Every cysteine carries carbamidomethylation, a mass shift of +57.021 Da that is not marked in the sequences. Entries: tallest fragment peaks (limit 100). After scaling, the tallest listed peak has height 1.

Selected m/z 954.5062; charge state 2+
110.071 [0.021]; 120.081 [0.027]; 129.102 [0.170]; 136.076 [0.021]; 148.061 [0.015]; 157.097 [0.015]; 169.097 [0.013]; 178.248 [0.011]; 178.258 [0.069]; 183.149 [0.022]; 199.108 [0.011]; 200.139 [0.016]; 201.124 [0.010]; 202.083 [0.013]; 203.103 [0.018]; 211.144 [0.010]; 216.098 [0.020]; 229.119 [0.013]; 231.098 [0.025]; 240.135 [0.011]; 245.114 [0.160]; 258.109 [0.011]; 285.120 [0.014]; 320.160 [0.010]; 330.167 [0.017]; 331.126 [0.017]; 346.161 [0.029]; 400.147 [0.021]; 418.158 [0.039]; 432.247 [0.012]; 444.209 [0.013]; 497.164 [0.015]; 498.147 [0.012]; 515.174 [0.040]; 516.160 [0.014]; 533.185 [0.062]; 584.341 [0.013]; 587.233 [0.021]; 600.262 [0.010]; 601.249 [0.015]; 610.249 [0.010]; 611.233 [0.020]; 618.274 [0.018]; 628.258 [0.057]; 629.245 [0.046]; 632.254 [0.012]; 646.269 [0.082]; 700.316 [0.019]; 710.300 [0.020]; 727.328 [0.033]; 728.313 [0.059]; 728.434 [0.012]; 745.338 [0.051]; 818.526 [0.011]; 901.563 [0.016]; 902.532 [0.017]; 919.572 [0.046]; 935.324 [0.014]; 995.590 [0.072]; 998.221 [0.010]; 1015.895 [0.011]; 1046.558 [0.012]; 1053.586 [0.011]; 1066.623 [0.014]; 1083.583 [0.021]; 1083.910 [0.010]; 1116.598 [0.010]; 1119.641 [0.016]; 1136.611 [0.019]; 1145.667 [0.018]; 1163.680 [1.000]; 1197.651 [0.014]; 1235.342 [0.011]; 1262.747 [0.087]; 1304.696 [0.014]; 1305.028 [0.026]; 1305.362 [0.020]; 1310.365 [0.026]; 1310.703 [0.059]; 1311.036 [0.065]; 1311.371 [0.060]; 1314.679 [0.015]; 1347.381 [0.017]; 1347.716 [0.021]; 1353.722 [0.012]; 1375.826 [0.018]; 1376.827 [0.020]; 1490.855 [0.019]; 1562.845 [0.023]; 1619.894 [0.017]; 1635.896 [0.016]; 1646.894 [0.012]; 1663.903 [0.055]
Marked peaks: 148.061 y1, 245.114 y2, 346.161 y3, 728.434 y6, 995.590 y9, 1066.623 y10, 1163.680 y11, 1262.747 y12, 1375.826 y13, 1490.855 y14, 418.158 b4, 533.185 b5, 646.269 b6, 745.338 b7, 1562.845 b15, 1663.903 b16, 1145.667 y11-H2O, 400.147 b4-H2O, 515.174 b5-H2O, 516.160 b5-NH3, 628.258 b6-H2O, 629.245 b6-NH3, 727.328 b7-H2O, 728.313 b7-NH3, 618.274 a6, 169.097 internal PA, 199.108 internal TP, 201.124 internal DL-CO, 202.083 internal SN, 216.098 internal NT, 229.119 internal DL, 240.135 internal APA, 330.167 internal TDL, 331.126 internal NTD, 444.209 internal NTDL, 1376.827 y13+i
Assignment: DSNTDLVPAPAVRILTPE
Certainty: confident
Elemental formula: C83H138N22O29
Intensity explained: 63%
Observed mass: 1906.998 Da

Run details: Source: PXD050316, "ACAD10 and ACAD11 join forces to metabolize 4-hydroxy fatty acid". Taxonomy: Homo sapiens. Sample details: material: cell lysate affinity pull-down; extract: anti-HA pull-down. Protease used: Glu-C. Measured on Orbitrap Fusion Lumos (HCD).